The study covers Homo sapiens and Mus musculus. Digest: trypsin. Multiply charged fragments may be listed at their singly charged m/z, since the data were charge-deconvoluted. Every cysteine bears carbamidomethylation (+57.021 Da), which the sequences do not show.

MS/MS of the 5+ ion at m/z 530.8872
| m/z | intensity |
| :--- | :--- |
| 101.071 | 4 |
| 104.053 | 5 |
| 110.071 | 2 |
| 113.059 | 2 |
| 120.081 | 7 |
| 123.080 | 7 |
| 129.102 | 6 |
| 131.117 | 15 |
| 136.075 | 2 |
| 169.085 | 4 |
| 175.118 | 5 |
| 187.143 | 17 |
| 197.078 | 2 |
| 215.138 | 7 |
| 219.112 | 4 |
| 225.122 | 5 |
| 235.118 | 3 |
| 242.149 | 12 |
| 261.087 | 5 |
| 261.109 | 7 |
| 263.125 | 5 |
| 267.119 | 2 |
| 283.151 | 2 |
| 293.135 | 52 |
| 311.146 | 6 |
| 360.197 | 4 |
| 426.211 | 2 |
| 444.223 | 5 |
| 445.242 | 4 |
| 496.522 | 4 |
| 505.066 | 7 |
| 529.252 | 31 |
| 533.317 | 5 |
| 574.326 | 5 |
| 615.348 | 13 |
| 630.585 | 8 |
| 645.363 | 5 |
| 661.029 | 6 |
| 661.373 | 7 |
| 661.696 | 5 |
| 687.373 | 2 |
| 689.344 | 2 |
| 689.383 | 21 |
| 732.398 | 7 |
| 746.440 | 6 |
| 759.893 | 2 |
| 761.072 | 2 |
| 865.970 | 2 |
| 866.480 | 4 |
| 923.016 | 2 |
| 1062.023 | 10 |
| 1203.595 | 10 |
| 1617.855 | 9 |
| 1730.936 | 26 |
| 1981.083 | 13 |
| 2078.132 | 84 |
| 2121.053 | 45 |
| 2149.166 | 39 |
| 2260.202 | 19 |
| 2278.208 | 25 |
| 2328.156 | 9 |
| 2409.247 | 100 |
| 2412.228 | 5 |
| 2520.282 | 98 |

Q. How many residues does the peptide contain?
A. 23 amino acid residues.

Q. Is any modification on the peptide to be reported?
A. No, none.

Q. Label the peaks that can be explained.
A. 175.118 is y1, 689.383 is y5, 759.893 is y13^2, 1617.855 is y14, 1730.936 is y15, 865.970 is y15^2, 615.348 is y16^3, 1981.083 is y17, 661.029 is y17^3, 2078.132 is y18, 2149.166 is y19, 2278.208 is y20, 2409.247 is y21, 242.149 is b2, 2260.202 is y20-H2O, 2520.282 is y22-NH3, 225.122 is b2-NH3, 235.118 is internal-PH, 261.087 is internal-ME, 101.071 is imm(Q), 104.053 is imm(M), 110.071 is imm(H), 120.081 is imm(F)

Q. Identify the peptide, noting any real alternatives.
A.
#1 LQMEAPHIIVGTPGRVFDMLNRR - 0.99

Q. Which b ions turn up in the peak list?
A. b2.

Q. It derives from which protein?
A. Eukaryotic initiation factor 4A-I (EIF4A1, P60842, Homo sapiens), residues 147 to 169 (shared; other genes: 1).

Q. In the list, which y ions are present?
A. y1, y5, y13, y14, y15, y16, y17, y18, y19, y20 and y21.